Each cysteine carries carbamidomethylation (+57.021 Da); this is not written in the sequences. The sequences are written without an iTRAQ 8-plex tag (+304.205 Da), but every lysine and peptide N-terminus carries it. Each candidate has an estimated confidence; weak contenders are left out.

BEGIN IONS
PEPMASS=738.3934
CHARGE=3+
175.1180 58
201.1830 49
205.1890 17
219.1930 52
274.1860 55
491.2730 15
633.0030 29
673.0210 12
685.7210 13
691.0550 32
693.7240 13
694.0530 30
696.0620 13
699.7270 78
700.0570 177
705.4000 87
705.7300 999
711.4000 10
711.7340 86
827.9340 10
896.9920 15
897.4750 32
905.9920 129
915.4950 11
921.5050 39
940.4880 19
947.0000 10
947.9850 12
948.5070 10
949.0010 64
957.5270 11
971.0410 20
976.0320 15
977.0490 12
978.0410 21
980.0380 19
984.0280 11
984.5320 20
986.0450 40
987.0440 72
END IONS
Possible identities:
#1 RFGGASTSTGGKGS[+79.9663]VR (35%)
#2 RFGGASTS[+79.9663]TGGKGSVR (25%)
#3 RFGGASTST[+79.9663]GGKGSVR (15%)
#4 RFGGAS[+79.9663]TSTGGKGSVR (5%)
These differ only in where the modification sits.
Annotation (best match):
ion	m/z
prec-H3PO4^3	705.7300
b4-NH3	705.4000
y1	175.1180
y2	274.1860
b14-H3PO4^2	921.5050
b15-H3PO4^2	971.0410
b7^2	491.2730
y15-H3PO4^2	827.9340

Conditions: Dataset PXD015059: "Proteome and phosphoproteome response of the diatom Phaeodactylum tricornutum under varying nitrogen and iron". Species of origin: Phaeodactylum tricornutum. Recorded for this sample: material: cells. The peptides come from proteins digested with trypsin. The spectra were recorded on LTQ Orbitrap Velos.